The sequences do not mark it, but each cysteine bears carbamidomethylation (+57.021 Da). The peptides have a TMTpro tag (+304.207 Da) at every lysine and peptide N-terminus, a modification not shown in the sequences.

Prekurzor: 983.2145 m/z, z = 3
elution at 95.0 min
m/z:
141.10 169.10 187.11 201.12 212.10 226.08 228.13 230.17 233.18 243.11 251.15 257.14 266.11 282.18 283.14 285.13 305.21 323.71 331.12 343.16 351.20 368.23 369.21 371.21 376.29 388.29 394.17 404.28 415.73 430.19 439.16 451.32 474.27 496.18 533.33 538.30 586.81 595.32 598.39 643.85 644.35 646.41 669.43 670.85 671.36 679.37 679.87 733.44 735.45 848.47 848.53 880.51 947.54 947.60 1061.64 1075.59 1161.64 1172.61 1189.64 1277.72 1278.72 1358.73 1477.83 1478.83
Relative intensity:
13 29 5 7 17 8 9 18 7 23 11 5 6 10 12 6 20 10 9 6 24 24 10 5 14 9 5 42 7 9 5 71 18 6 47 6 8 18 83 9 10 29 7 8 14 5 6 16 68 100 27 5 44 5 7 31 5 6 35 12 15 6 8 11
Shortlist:
* VELSDVQNPAISISENVLHFK, secure, 99%
PTMs: only the fixed ones | Formula: C120[13C]14H217N29[15N]4O40 | Cleavages seen: 16 of 20 | From protein: Very-long-chain (3R)-3-hydroxyacyl-CoA dehydratase (Hacd3, A6J5D7) | Protein positions: 23-43 | Neutral mass: 2946.622 Da | Order taken from the database: P9-I11, S12-I13, S14-E15
Ion assignments: 141.10 (int. PA-28); 169.10 (int. PA); 201.12 (int. LS); 212.10 (int. NP); 228.13 (int. VQ); 243.11 (int. QN); 251.15 (int. LH); 257.14 (int. HF-28); 282.18 (int. PAI); 283.14 (int. NPA); 285.13 (int. HF); 305.21 (cleaved tag); 331.12 (int. SEN); 343.16 (int. DVQ); 368.23 (y3^2); 369.21 (int. PAIS); 376.29 (a1); 404.28 (b1); 430.19 (int. SDVQ); 451.32 (y1); 533.33 (b2); 598.39 (y2); 646.41 (b3); 733.44 (b4); 735.45 (y3); 848.47 (b5); 848.53 (y4); 947.54 (b6); 947.60 (y5); 1061.64 (y6); 1075.59 (b7); 1161.64 (a8); 1172.61 (b8-17); 1189.64 (b8); 1277.72 (y8); 1278.72 (y8 isotope); 1477.83 (y10); 1478.83 (y10 isotope)

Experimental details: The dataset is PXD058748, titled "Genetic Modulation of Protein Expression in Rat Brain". Biological source: Rattus norvegicus. Experimental condition: material: whole brain. The peptides result from digestion with trypsin. Instrument and fragmentation method: Orbitrap Fusion, HCD.